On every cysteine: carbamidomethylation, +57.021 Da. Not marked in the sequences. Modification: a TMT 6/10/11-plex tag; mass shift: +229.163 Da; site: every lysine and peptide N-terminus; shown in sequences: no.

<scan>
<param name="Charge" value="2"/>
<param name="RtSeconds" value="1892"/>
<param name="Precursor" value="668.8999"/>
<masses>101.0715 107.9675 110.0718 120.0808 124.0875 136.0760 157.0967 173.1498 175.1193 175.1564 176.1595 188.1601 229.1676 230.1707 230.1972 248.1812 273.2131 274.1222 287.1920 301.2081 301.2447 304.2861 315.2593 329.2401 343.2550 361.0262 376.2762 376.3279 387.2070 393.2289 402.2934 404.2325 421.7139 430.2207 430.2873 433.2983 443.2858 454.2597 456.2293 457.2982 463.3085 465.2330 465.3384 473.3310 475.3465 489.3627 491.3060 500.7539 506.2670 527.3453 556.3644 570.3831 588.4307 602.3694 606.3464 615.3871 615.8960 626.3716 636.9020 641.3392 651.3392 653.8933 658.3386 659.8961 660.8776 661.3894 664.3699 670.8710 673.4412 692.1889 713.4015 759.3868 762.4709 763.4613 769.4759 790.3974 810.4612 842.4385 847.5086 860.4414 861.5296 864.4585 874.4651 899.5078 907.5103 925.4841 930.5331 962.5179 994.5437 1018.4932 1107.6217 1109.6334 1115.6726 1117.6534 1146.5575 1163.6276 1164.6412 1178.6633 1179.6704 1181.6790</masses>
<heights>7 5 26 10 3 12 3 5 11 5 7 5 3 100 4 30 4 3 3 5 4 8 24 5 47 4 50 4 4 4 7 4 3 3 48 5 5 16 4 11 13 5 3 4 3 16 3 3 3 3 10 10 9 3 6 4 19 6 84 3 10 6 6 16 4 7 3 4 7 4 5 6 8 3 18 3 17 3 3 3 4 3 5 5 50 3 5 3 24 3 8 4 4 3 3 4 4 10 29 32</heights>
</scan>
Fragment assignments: y1+ = 376.2762 | y2+ = 463.3085 | y3+ = 626.3716 | y4+ = 713.4015 | y5+ = 810.4612 | y6+ = 907.5103 | y6++ = 454.2597 | y7+ = 994.5437 | b1+ = 343.2550 | b2+ = 430.2873 | b3+ = 527.3453 | a1+ = 315.2593 | a2+ = 402.2934 | prec-H2O++ = 659.8961 | Y immonium = 136.0760 | whole tag = 230.1707
Best candidate: LSPPSYSK, 99%
Mods: only the fixed ones
Molecular formula: C56[13C]8H103N11[15N]2O17
Theoretical neutral mass: 1335.7804 Da
Matched intensity: 41%
Bonds covered: 7 of 7
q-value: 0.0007
From protein: Probable phospholipid-transporting ATPase IIB (Atp9b, D4ABB8)
Position in protein: 1137-1144
Species: Rattus norvegicus
Observed mass: 1335.785 Da

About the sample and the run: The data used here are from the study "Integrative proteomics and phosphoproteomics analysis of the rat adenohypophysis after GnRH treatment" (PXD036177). The sample was prepared from Rattus norvegicus. The protease used was trypsin. Instrument = Q Exactive HF; fragmentation = HCD.